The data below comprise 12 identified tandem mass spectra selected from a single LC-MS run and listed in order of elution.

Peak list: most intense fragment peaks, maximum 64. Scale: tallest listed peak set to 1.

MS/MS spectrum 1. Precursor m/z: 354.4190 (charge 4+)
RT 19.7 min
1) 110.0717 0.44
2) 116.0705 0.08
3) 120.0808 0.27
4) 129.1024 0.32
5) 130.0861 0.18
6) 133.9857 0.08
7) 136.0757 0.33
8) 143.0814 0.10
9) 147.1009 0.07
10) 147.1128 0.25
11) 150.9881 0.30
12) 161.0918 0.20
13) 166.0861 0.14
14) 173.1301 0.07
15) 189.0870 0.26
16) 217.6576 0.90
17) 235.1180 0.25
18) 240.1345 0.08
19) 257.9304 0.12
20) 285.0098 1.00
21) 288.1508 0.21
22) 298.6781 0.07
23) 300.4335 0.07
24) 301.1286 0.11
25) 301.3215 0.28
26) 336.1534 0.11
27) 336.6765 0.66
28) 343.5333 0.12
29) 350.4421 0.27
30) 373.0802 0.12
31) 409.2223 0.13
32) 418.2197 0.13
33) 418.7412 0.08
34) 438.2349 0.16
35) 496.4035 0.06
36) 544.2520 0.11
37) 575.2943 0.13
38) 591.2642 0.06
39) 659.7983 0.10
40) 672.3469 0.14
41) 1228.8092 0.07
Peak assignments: 110.0717 (imm. H), 129.1024 (y1-H2O), 130.0861 (y1-NH3), 136.0757 (imm. Y), 147.1128 (y1), 288.1508 (y4++), 336.6765 (y5++), 438.2349 (y3), 575.2943 (y4), 672.3469 (y5)
Suggested sequence: NTHCSSLPHYQK
Conf.: 0.90
Neutral mass: 1413.647 Da

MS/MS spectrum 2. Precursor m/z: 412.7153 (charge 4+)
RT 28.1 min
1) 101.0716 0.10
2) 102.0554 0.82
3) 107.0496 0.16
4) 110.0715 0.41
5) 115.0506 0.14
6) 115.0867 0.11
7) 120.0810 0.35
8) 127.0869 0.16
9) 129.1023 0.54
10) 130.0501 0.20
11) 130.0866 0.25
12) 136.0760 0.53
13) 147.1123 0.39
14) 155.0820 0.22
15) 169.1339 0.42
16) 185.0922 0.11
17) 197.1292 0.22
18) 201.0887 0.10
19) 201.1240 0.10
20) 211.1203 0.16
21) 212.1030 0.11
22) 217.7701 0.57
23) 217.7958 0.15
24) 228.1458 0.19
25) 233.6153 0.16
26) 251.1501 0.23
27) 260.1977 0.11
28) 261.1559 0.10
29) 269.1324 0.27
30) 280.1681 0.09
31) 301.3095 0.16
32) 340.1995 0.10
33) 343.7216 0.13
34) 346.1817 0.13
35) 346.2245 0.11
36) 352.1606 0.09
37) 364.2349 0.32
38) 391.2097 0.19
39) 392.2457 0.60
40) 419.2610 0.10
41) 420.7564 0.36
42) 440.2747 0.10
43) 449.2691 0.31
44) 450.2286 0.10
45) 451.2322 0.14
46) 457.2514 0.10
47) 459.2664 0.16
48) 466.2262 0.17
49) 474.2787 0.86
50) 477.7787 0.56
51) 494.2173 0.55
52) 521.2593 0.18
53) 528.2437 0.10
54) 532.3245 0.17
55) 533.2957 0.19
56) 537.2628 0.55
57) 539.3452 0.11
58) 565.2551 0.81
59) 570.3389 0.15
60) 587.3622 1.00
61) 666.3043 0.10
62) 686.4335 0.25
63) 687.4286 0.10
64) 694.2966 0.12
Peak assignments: 102.0554 (imm. E), 115.0506 (int. GG), 127.0869 (int. GP-CO), 129.1023 (y1-H2O), 130.0866 (y1-NH3), 136.0760 (imm. Y), 147.1123 (y1), 155.0820 (int. GP), 169.1339 (int. PV-CO), 197.1292 (int. PV), 201.0887 (int. AE), 211.1203 (b2-NH3), 212.1030 (int. GGP), 228.1458 (b2), 261.1559 (y2), 343.7216 (y6++), 391.2097 (b3), 392.2457 (y7++), 420.7564 (y8++), 449.2691 (y9++), 457.2514 (y4-NH3), 466.2262 (a4), 474.2787 (y4), 477.7787 (y10++), 494.2173 (b4), 533.2957 (y11-H2O++), 537.2628 (a5), 565.2551 (b5), 570.3389 (y5-NH3), 587.3622 (y5), 666.3043 (a6), 686.4335 (y6), 694.2966 (b6)
Suggested sequence: ARYCAEGGGPVLGRNK
Conf.: 0.99
Neutral mass: 1646.832 Da

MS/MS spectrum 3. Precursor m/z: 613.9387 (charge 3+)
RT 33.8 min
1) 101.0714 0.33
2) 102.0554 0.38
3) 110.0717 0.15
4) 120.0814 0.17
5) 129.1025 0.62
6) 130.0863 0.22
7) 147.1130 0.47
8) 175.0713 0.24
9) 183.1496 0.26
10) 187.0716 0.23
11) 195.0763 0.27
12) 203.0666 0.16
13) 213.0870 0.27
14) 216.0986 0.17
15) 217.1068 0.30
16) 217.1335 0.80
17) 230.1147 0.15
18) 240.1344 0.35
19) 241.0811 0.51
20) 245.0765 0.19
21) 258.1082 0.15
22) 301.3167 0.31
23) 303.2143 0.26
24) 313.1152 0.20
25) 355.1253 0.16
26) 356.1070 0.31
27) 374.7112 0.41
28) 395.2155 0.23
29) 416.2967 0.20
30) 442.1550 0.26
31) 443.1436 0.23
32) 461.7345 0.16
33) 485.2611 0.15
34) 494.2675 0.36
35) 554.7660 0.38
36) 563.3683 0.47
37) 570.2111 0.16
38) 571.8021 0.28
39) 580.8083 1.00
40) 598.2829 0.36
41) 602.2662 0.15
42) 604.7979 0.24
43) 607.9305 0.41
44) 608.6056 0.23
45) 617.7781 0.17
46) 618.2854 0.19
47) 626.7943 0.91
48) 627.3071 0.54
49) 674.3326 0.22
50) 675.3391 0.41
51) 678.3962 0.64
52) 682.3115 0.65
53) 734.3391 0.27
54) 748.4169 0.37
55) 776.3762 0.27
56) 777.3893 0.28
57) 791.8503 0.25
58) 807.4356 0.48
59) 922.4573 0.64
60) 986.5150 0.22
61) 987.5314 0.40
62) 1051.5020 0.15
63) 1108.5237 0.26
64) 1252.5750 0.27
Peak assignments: 101.0714 (a1), 102.0554 (imm. E), 120.0814 (imm. F), 129.1025 (y1-H2O), 130.0863 (y1-NH3), 147.1130 (y1), 175.0713 (int. DS-CO), 187.0716 (int. GE), 203.0666 (int. DS), 216.0986 (int. SQ), 230.1147 (a2), 241.0811 (b2-NH3), 245.0765 (int. ED), 258.1082 (b2), 303.2143 (y2), 355.1253 (b3-H2O), 356.1070 (b3-NH3), 395.2155 (y6-H2O++), 416.2967 (y3), 442.1550 (b4-H2O), 443.1436 (b4-NH3), 461.7345 (y7++), 554.7660 (y9++), 563.3683 (y4), 570.2111 (b5-H2O), 598.2829 (y10++), 607.9305 (prec-H2O+++), 618.2854 (y11-NH3++), 626.7943 (y11++), 678.3962 (y5), 682.3115 (y12-NH3++), 734.3391 (y13++), 791.8503 (y14++), 807.4356 (y6), 922.4573 (y7), 1051.5020 (y8), 1108.5237 (y9), 1252.5750 (y11)
Suggested sequence: QEDSQGSGEDEDFIRK
Conf.: 0.99
Neutral mass: 1838.794 Da

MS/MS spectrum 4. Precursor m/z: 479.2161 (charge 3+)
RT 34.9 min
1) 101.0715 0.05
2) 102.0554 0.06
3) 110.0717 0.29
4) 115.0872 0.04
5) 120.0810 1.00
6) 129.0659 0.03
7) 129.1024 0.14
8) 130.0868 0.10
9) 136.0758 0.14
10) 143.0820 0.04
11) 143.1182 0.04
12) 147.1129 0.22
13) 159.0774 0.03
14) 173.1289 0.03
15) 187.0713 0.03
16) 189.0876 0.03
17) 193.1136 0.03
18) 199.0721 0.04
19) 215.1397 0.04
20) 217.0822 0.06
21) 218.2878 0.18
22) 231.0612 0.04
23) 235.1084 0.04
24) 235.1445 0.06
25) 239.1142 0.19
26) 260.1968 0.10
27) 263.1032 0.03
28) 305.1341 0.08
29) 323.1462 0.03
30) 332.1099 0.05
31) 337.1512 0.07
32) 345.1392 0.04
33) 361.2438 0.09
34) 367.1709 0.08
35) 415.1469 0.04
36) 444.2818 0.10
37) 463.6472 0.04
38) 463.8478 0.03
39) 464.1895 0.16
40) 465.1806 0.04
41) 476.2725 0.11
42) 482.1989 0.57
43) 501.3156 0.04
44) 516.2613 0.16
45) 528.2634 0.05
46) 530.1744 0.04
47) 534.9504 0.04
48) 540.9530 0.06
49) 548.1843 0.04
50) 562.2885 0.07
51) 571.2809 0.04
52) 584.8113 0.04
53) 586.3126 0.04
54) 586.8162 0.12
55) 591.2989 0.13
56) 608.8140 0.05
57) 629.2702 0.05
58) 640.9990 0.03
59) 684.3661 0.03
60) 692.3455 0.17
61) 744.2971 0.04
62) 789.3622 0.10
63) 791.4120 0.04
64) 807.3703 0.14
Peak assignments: 101.0715 (imm. Q), 110.0717 (imm. H), 120.0810 (imm. F), 129.1024 (y1-H2O), 130.0868 (y1-NH3), 147.1129 (y1), 189.0876 (int. DT-CO), 199.0721 (int. DT-H2O), 215.1397 (int. TL), 217.0822 (int. DT), 231.0612 (int. DD), 235.1084 (int. DF-CO), 239.1142 (b2), 260.1968 (y2), 263.1032 (int. DF), 332.1099 (int. DTD), 345.1392 (int. TQD), 361.2438 (y3), 367.1709 (b3), 464.1895 (b4-H2O), 476.2725 (y4), 482.1989 (b4), 591.2989 (y5), 629.2702 (b5), 692.3455 (y6), 744.2971 (b6), 789.3622 (y7-H2O), 807.3703 (y7)
Suggested sequence: HTQDFDTDDTLK
Conf.: 0.99
Neutral mass: 1434.626 Da

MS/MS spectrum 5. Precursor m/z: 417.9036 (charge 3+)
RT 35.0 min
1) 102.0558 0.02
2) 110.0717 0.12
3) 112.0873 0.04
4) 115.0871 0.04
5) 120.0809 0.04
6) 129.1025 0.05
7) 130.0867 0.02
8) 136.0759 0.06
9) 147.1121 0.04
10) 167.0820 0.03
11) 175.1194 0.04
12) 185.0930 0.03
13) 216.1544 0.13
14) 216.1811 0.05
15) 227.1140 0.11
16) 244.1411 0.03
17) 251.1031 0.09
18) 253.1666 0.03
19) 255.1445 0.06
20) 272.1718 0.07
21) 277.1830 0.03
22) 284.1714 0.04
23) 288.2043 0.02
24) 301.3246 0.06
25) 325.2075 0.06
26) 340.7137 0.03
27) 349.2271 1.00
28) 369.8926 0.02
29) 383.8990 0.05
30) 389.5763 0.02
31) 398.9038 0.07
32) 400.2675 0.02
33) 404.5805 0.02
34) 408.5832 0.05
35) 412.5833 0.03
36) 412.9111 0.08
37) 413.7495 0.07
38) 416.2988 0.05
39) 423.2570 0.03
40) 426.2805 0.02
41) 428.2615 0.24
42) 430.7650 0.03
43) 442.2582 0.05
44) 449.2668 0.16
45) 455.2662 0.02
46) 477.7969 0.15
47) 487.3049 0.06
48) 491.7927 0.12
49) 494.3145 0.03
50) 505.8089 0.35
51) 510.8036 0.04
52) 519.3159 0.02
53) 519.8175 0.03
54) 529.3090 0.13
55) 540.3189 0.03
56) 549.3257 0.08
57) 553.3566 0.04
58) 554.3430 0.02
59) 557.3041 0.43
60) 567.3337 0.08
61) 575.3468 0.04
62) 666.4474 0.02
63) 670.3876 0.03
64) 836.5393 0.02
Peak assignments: 110.0717 (imm. H), 112.0873 (imm. R-NH3), 129.1025 (y1-H2O), 130.0867 (y1-NH3), 136.0759 (imm. Y), 147.1121 (y1), 251.1031 (a2), 277.1830 (y4++), 325.2075 (y5-NH3++), 416.2988 (y3), 487.3049 (y8++), 553.3566 (y4), 666.4474 (y5), 836.5393 (y7)
Suggested sequence: DYHGLIHIRK
Conf.: 0.90
Neutral mass: 1250.689 Da

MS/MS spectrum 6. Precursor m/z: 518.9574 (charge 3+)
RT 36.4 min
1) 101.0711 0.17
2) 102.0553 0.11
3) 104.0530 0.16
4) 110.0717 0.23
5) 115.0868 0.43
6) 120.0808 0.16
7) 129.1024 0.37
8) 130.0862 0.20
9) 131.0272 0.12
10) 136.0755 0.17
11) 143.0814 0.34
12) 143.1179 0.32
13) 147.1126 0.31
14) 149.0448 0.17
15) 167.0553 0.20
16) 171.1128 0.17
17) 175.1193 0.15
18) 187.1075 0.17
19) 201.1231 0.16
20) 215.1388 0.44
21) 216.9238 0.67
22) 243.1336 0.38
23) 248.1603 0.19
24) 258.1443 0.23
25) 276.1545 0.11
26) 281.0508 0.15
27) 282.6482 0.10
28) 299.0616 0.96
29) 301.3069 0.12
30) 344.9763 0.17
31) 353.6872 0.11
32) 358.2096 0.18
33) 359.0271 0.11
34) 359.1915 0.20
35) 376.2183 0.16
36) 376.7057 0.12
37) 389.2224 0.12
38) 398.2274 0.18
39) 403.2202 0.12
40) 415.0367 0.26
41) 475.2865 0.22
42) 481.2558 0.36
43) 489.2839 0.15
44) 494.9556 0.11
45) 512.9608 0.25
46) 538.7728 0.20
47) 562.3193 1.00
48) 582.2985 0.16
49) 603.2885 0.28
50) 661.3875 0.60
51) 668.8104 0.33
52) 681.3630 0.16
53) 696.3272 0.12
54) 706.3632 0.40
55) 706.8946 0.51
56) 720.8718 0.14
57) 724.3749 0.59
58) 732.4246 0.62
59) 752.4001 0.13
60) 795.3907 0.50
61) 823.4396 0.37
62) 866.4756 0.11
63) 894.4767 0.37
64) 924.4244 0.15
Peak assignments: 101.0711 (imm. Q), 115.0868 (a2), 129.1024 (y1-H2O), 130.0862 (y1-NH3), 143.0814 (b2), 143.1179 (int. VA-CO), 147.1126 (y1), 171.1128 (int. VA), 187.1075 (int. SV), 248.1603 (y2), 258.1443 (int. SVA), 353.6872 (b8-H2O++), 358.2096 (y3-H2O), 359.1915 (y3-NH3), 376.2183 (y3), 403.2202 (b9-H2O++), 475.2865 (y4), 562.3193 (y5), 582.2985 (int. PRSGPS), 661.3875 (y6), 706.3632 (b8-H2O), 706.8946 (y14++), 724.3749 (b8), 732.4246 (y7), 823.4396 (b9), 894.4767 (b10)
Suggested sequence: AAPRSGPSVAVSVQTK
Conf.: 0.99
Neutral mass: 1553.850 Da

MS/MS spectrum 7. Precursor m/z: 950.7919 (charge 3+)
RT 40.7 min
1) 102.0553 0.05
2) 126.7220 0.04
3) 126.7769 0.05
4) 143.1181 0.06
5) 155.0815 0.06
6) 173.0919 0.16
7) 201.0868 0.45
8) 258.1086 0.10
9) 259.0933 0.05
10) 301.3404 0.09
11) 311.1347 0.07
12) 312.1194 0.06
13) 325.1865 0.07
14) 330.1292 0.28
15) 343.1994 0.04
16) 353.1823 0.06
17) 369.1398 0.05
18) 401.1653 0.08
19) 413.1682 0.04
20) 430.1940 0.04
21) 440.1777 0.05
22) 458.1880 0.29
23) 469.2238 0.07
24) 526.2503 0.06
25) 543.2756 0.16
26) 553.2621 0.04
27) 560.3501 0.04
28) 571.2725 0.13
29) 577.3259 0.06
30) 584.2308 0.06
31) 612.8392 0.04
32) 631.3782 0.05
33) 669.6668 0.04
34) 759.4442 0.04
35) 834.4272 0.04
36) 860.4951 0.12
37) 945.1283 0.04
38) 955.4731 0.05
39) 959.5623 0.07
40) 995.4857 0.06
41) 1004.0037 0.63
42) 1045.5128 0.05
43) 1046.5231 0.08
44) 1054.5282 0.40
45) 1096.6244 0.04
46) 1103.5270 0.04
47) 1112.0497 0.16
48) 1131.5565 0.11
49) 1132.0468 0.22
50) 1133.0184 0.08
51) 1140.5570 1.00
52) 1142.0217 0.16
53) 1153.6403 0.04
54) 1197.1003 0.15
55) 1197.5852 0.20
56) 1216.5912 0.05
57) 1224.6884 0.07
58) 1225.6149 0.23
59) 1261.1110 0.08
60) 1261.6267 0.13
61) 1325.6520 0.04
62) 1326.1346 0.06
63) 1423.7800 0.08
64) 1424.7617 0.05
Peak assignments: 102.0553 (imm. E), 173.0919 (a2), 201.0868 (b2), 258.1086 (int. QE), 259.0933 (int. EE), 312.1194 (b3-H2O), 330.1292 (b3), 401.1653 (b4), 430.1940 (a5), 440.1777 (b5-H2O), 458.1880 (b5), 543.2756 (a6), 553.2621 (b6-H2O), 560.3501 (y5), 571.2725 (b6), 577.3259 (y11++), 584.2308 (int. PNQED), 612.8392 (y12++), 631.3782 (y6), 759.4442 (y7), 834.4272 (y16++), 860.4951 (y8), 945.1283 (prec-NH3+++), 955.4731 (y18++), 959.5623 (y9), 995.4857 (y19-NH3++), 1004.0037 (y19++), 1045.5128 (y20-H2O++), 1054.5282 (y20++), 1096.6244 (y10), 1103.5270 (y21-NH3++), 1112.0497 (y21++), 1131.5565 (y22-H2O++), 1132.0468 (y22-NH3++), 1140.5570 (y22++), 1153.6403 (y11), 1197.1003 (y23++), 1216.5912 (y24-H2O++), 1224.6884 (y12), 1225.6149 (y24++), 1261.1110 (y25++), 1325.6520 (y26++), 1423.7800 (y14)
Suggested sequence: AEEAGIGDTPNQEDQAAGHVTQARVASK
Conf.: 0.99
Neutral mass: 2849.354 Da

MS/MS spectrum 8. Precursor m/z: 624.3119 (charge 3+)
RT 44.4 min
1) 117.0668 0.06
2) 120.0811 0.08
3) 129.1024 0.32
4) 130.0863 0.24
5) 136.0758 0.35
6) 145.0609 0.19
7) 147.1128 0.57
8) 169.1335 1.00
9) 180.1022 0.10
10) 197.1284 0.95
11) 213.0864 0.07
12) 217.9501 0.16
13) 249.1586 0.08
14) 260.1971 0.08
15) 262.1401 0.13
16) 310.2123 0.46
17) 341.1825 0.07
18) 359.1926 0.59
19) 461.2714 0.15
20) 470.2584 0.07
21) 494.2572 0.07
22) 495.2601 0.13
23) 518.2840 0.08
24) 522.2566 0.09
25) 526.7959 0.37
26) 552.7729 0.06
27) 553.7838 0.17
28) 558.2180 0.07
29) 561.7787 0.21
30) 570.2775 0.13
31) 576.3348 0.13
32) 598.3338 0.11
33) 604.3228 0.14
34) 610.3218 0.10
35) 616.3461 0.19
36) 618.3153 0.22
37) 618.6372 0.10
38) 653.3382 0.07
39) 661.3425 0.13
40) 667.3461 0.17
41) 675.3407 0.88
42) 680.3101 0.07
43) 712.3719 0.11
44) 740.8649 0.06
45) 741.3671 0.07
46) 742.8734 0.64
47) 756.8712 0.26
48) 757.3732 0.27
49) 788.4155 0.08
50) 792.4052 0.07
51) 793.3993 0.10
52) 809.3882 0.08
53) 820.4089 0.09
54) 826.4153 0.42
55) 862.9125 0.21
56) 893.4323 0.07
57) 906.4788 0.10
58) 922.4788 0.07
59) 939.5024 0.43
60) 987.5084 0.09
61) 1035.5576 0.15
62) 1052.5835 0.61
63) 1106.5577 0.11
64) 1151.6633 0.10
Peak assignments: 120.0811 (imm. F), 129.1024 (y1-H2O), 130.0863 (y1-NH3), 136.0758 (imm. Y), 147.1128 (y1), 180.1022 (y3++), 262.1401 (y2), 341.1825 (y3-H2O), 359.1926 (y3), 522.2566 (y4), 552.7729 (b11-H2O++), 561.7787 (b11++), 618.3153 (b12++), 618.6372 (prec-NH3+++), 675.3407 (b13++), 756.8712 (b14++), 757.3732 (b14++ isotope), 862.9125 (b16++), 893.4323 (y8)
Suggested sequence: RRMATFGSAGSINYPDK
Conf.: 0.99
Neutral mass: 1869.914 Da

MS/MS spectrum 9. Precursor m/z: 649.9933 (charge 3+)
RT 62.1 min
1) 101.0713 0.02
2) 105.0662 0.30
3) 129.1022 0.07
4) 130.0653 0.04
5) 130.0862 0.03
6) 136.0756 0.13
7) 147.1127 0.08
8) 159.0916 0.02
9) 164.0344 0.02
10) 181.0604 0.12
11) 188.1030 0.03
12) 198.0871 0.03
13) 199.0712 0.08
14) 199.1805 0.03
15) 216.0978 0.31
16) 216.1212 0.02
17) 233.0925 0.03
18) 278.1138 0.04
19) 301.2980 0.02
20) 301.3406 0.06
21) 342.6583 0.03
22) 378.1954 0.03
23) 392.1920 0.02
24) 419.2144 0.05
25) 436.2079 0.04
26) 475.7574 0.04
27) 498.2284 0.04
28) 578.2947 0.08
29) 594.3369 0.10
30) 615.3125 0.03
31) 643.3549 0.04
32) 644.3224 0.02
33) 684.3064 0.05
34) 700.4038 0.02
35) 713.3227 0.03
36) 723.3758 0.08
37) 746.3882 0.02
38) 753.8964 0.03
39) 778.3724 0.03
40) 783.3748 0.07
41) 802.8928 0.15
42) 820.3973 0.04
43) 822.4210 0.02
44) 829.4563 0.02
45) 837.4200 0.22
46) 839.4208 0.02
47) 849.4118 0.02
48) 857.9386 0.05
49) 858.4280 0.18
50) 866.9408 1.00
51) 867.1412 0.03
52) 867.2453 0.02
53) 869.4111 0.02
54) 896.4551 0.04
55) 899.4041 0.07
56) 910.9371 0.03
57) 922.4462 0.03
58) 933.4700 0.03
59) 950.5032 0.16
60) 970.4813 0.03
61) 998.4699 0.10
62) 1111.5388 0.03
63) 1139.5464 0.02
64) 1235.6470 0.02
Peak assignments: 101.0713 (imm. Q), 129.1022 (y1-H2O), 130.0862 (y1-NH3), 147.1127 (y1), 159.0916 (imm. W), 188.1030 (a2), 198.0871 (b2-H2O), 199.0712 (b2-NH3), 216.0978 (b2), 419.2144 (y7++), 475.7574 (y8++), 498.2284 (int. PERD), 578.2947 (y14+++), 594.3369 (y5), 644.3224 (prec-NH3+++), 684.3064 (int. PERDW), 713.3227 (b6), 723.3758 (y6), 753.8964 (y12++), 783.3748 (int. PERDWV), 820.3973 (y7-NH3), 837.4200 (y7), 857.9386 (y14-H2O++), 858.4280 (y14-NH3++), 866.9408 (y14++), 899.4041 (b7), 922.4462 (y15-NH3++), 933.4700 (y8-NH3), 950.5032 (y8), 998.4699 (b8), 1111.5388 (b9), 1235.6470 (y10)
Suggested sequence: SQPERDWVLNEFRSGK
Conf.: 0.99
Neutral mass: 1946.958 Da

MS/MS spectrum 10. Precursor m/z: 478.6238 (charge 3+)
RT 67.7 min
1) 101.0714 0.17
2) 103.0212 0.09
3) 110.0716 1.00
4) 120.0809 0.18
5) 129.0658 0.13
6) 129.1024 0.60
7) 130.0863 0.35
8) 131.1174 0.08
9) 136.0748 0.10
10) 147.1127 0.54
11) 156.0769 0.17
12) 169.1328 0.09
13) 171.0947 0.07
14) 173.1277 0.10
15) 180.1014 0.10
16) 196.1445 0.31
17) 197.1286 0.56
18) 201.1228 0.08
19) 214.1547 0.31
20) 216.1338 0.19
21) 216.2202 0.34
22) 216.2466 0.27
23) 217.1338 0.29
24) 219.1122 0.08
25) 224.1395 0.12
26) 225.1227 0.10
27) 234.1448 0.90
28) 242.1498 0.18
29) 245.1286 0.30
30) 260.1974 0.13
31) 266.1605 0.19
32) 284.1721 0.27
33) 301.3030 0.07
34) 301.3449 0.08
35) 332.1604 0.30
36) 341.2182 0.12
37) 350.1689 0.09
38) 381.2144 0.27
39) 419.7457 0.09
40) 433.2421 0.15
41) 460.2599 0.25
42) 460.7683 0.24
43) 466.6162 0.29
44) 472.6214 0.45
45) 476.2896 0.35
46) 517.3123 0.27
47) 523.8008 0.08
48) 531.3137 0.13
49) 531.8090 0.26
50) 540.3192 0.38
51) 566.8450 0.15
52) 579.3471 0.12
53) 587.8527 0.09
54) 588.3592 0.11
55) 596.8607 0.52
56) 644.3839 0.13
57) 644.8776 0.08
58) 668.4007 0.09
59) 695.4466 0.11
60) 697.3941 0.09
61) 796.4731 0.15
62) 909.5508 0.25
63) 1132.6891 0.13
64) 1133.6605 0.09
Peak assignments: 101.0714 (a1), 110.0716 (imm. H), 129.1024 (y1-H2O), 130.0863 (y1-NH3), 147.1127 (y1), 214.1547 (a2), 224.1395 (b2-H2O), 225.1227 (b2-NH3), 242.1498 (b2), 266.1605 (y2-H2O), 284.1721 (y2), 419.7457 (y7++), 460.7683 (b8-H2O++), 472.6214 (prec-H2O+++), 476.2896 (y8++), 517.3123 (b9-H2O++), 531.3137 (y9-H2O++), 531.8090 (y9-NH3++), 540.3192 (y9++), 566.8450 (b10-H2O++), 579.3471 (b5-NH3), 587.8527 (y10-H2O++), 588.3592 (y10-H2O++ isotope), 596.8607 (y10++), 644.3839 (b11++), 1132.6891 (b10-H2O), 1133.6605 (b10-NH3)
Suggested sequence: QILQLARDLVHK
Conf.: 0.99
Neutral mass: 1432.850 Da

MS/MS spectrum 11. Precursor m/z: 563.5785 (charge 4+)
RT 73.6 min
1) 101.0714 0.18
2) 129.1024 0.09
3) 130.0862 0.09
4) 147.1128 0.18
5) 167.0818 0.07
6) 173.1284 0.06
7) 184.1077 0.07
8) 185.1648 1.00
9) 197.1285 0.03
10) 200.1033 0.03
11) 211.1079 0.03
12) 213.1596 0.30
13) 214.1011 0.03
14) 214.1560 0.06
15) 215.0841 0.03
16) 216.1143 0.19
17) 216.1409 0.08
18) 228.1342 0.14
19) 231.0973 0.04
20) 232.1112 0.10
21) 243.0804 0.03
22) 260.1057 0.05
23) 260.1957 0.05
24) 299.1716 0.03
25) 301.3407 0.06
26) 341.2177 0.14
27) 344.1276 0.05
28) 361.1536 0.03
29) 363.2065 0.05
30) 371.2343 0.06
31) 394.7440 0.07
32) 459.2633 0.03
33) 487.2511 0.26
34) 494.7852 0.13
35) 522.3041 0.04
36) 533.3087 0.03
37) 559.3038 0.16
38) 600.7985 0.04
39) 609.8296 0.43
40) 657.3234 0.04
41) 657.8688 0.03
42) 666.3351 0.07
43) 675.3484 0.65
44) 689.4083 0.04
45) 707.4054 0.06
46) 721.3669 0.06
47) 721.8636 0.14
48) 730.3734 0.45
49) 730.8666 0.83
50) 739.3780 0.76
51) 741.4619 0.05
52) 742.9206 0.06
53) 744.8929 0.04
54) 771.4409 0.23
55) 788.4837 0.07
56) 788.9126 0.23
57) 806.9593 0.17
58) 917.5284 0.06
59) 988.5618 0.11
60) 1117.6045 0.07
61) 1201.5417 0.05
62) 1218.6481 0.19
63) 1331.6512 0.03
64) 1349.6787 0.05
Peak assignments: 101.0714 (a1), 129.1024 (y1-H2O), 130.0862 (y1-NH3), 147.1128 (y1), 214.1560 (a2), 260.1957 (y2), 341.2177 (b3), 371.2343 (y6++), 522.3041 (b6-H2O), 707.4054 (y13++), 741.4619 (y6), 771.4409 (y15++), 806.9593 (y16++)
Suggested sequence: QLVAGAVAGAVSRTGTAPLDRLK
Conf.: 0.85
Neutral mass: 2250.285 Da
Another precursor seems to contribute: IVQMTEAEVRGLCIK [z=3] - 213.1596 (b2), 363.2065 (y3), 533.3087 (y5), 689.4083 (y6), 788.4837 (y7), 917.5284 (y8), 988.5618 (y9), 1117.6045 (y10), 1218.6481 (y11)

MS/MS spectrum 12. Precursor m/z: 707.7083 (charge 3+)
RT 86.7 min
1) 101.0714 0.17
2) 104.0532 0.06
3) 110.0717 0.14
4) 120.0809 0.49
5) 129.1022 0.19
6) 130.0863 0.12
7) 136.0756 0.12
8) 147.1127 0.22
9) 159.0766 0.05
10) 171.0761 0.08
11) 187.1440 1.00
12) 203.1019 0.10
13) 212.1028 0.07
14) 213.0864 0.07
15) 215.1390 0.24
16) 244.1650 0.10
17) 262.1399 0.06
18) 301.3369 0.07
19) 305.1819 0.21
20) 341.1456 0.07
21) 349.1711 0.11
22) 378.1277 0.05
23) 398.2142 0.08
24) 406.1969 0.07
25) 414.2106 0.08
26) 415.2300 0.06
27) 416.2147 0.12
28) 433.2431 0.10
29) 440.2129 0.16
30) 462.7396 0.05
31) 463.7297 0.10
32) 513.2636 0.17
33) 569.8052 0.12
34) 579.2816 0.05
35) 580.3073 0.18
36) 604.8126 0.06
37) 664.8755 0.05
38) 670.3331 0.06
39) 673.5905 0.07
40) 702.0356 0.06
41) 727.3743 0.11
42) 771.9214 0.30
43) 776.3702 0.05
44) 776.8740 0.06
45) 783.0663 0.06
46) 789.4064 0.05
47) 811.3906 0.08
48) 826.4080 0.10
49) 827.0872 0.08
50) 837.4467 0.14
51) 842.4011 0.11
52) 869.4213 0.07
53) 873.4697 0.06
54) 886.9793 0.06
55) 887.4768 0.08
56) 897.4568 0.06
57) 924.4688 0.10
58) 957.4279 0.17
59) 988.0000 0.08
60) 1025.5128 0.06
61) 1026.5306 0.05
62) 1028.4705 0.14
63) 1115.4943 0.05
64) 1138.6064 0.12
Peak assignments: 101.0714 (imm. Q), 104.0532 (imm. M), 120.0809 (imm. F), 129.1022 (y1-H2O), 130.0863 (y1-NH3), 147.1127 (y1), 262.1399 (y2), 349.1711 (y3), 414.2106 (b4), 579.2816 (y5), 664.8755 (b12++), 702.0356 (prec-NH3+++), 771.9214 (b14++), 837.4467 (b15++), 886.9793 (b16++), 887.4768 (b16++ isotope), 988.0000 (b18++)
Suggested sequence: RAADFIQRGSLIVDMVSDK
Conf.: 0.90
Neutral mass: 2120.103 Da

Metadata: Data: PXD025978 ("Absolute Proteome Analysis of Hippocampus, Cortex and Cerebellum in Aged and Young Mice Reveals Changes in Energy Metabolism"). Taxonomy: Mus musculus. Brain regions lysed in SDS; MED FASP digestion with LysC then trypsin without cysteine alkylation; LC-MS/MS on Q Exactive HF; MaxQuant analysis with total protein approach quantification. The sample: strain: C57BL/10J; extract: SDS lysate, MED FASP LysC and trypsin digest. Digestion enzyme: trypsin. The instrument was Q Exactive HF, and the fragmentation method was HCD.